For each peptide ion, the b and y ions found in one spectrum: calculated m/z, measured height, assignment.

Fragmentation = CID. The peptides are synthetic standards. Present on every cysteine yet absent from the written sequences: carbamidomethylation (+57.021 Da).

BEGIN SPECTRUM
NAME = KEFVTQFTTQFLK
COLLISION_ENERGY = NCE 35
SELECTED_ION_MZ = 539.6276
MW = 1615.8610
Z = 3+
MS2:
260.20; 5 y2
303.17; 5 b5(2+)
318.69; 5 y5(2+)
367.20; 16 b6(2+)
369.21; 21 y6(2+)
405.21; 5 b3
407.27; 13 y3
440.73; 45 b7(2+)
442.75; 50 y7(2+)
491.26; 34 b8(2+)
504.28; 34 b4
506.78; 24 y8(2+)
557.30; 8 y9(2+)
605.33; 29 b5
606.83; 13 y10(2+)
636.37; 58 y5
679.34; 16 b11(2+)
680.37; 5 y11(2+)
733.39; 53 b6
735.89; 100 b12(2+)
737.42; 92 y6
744.89; 5 y12(2+)
880.46; 13 b7
884.49; 55 y7
END SPECTRUM

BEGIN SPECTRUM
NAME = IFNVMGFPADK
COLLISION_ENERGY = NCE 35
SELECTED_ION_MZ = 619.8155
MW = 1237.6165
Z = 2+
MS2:
261.16; 10 b2
262.14; 6 y2
289.15; 1 y5(2+)
317.66; 3 y6(2+)
333.18; 2 y3
375.20; 23 b3
383.18; 3 y7(2+)
430.23; 26 y4
474.27; 24 b4
489.74; 8 y9(2+)
563.27; 26 y10(2+)
577.30; 17 y5
605.31; 31 b5
634.32; 46 y6
662.33; 17 b6
765.36; 100 y7
809.40; 22 b7
864.43; 15 y8
906.45; 3 b8
977.49; 5 b9
978.47; 44 y9
1092.52; 5 b10
1125.54; 5 y10
END SPECTRUM

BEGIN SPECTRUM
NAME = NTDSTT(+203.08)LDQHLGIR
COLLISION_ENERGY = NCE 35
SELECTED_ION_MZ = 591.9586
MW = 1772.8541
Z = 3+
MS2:
175.12; 2 y1
216.10; 18 b2
229.66; 1 y4(2+)
288.20; 2 y2
298.19; 2 y5(2+)
331.12; 5 b3
345.22; 8 y3
362.22; 6 y6(2+)
418.16; 6 b4
419.73; 9 y7(2+)
458.31; 4 y4
476.27; 8 y8(2+)
628.34; 2 y9(2+)
658.78; 5 b10(2+)
678.86; 54 y10(2+)
715.33; 7 b11(2+)
722.38; 39 y11(2+)
723.43; 14 y6
743.84; 3 b12(2+)
779.89; 100 y12(2+)
800.38; 4 b13(2+)
823.33; 5 b6
830.41; 16 y13(2+)
838.45; 3 y7
936.42; 2 b7
951.54; 4 y8
1051.44; 2 b8
END SPECTRUM

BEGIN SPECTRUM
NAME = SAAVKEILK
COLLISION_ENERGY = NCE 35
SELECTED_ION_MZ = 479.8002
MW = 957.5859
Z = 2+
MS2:
147.11; 9 y1
159.08; 16 b2
229.14; 1 b5(2+)
230.11; 26 b3
260.20; 7 y2
315.71; 3 y5(2+)
329.18; 9 b4
365.25; 7 y6(2+)
373.28; 13 y3
400.77; 100 y7(2+)
436.28; 22 y8(2+)
457.28; 8 b5
502.32; 17 y4
586.32; 12 b6
630.42; 54 y5
699.40; 17 b7
729.49; 32 y6
800.52; 34 y7
812.49; 30 b8
END SPECTRUM

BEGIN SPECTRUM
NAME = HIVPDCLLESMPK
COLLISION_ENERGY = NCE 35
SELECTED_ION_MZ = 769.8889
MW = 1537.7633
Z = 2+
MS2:
244.17; 5 y2
251.15; 14 b2
350.22; 19 b3
352.69; 7 y6(2+)
375.21; 2 y3
409.23; 2 y7(2+)
418.21; 2 b7(2+)
462.24; 6 y4
474.75; 2 b8(2+)
489.24; 2 y8(2+)
539.27; 3 b9(2+)
546.76; 4 y9(2+)
562.30; 7 b5
582.79; 3 b10(2+)
591.28; 4 y5
595.28; 7 y10(2+)
644.82; 6 y11(2+)
648.31; 4 b11(2+)
696.84; 8 b12(2+)
701.36; 4 y12(2+)
704.36; 4 y6
722.33; 4 b6
817.45; 1 y7
835.41; 2 b7
948.50; 3 b8
977.48; 9 y8
1077.54; 7 b9
1092.51; 2 y9
1164.57; 3 b10
1189.56; 100 y10
1288.63; 64 y11
1295.61; 9 b11
1392.67; 4 b12
1401.71; 5 y12
END SPECTRUM

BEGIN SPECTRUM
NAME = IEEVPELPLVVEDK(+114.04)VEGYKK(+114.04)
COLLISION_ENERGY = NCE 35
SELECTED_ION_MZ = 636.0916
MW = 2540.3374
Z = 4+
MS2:
243.13; 4 b2
360.53; 1 y7(3+)
372.18; 4 b3
471.24; 9 b4
507.94; 1 y11(3+)
540.30; 3 y7(2+)
552.31; 1 y3
568.30; 1 b5
577.98; 100 y13(3+)
597.81; 2 y8(2+)
609.34; 5 y4
615.68; 6 y14(3+)
662.33; 5 y9(2+)
691.04; 78 y16(3+)
697.34; 11 b6
711.86; 12 y10(2+)
724.06; 8 y17(3+)
738.38; 4 y5
761.40; 22 y11(2+)
767.08; 2 y18(3+)
810.42; 22 b7
817.94; 4 y12(2+)
852.96; 2 b14(2+)
866.47; 21 y13(2+)
923.01; 2 y14(2+)
1020.56; 2 b9
1036.06; 7 y16(2+)
END SPECTRUM

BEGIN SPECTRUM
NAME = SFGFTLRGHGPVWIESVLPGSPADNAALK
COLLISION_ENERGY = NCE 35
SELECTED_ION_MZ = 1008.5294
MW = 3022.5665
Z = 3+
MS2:
516.31; 4 y5
520.77; 1 y11(2+)
577.31; 1 y12(2+)
628.83; 1 b12(2+)
721.87; 3 b13(2+)
778.41; 8 b14(2+)
799.43; 5 y8
809.43; 2 b7
842.93; 6 b15(2+)
866.45; 2 b8
886.46; 12 y9
935.98; 42 b17(2+)
943.48; 6 y10
982.53; 2 y19(2+)
992.53; 100 b18(2+)
1040.54; 72 y11
1041.05; 40 b19(2+)
1060.53; 3 b10
1069.56; 2 b20(2+)
1079.57; 2 y21(2+)
1108.08; 2 y22(2+)
1113.08; 8 b21(2+)
1153.62; 20 y12
1157.59; 2 b11
1161.61; 2 b22(2+)
1186.13; 1 y23(2+)
1197.12; 2 b23(2+)
1252.69; 2 y13
1254.64; 3 b24(2+)
1256.65; 1 b12
1311.66; 1 b25(2+)
1339.72; 5 y14
1347.18; 2 b26(2+)
1382.70; 4 b27(2+)
1439.24; 2 b28(2+)
1468.76; 3 y15
END SPECTRUM

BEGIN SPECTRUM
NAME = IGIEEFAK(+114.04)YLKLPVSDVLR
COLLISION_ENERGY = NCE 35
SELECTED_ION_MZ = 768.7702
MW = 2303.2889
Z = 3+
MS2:
284.20; 1 b3
387.27; 6 y3
393.23; 12 y7(2+)
413.24; 3 b4
449.77; 3 y8(2+)
502.30; 2 y4
513.82; 10 y9(2+)
542.28; 3 b5
570.36; 2 y10(2+)
589.33; 9 y5
639.84; 1 b10(2+)
651.89; 9 y11(2+)
688.40; 5 y6
689.35; 5 b6
703.89; 12 b11(2+)
760.39; 27 b7
785.45; 100 y7
808.48; 10 y13(2+)
808.96; 15 b13(2+)
858.49; 2 b14(2+)
882.01; 16 y14(2+)
898.54; 29 y8
902.01; 1 b15(2+)
946.54; 15 y15(2+)
959.52; 2 b16(2+)
1002.53; 9 b8
1011.06; 55 y16(2+)
1026.63; 4 y9
1067.60; 4 y17(2+)
1096.11; 9 y18(2+)
1165.59; 4 b9
1278.67; 15 b10
1406.77; 2 b11
1519.85; 3 b12
END SPECTRUM

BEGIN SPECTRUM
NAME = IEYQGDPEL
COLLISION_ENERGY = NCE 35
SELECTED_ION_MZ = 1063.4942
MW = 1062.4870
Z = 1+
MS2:
358.20; 11 y3
406.20; 3 b3
473.22; 2 y4
530.25; 4 y5
534.26; 9 b4
591.28; 4 b5
658.30; 11 y6
706.30; 100 b6
803.36; 3 b7
821.37; 47 y7
932.40; 44 b8
950.41; 2 y8
END SPECTRUM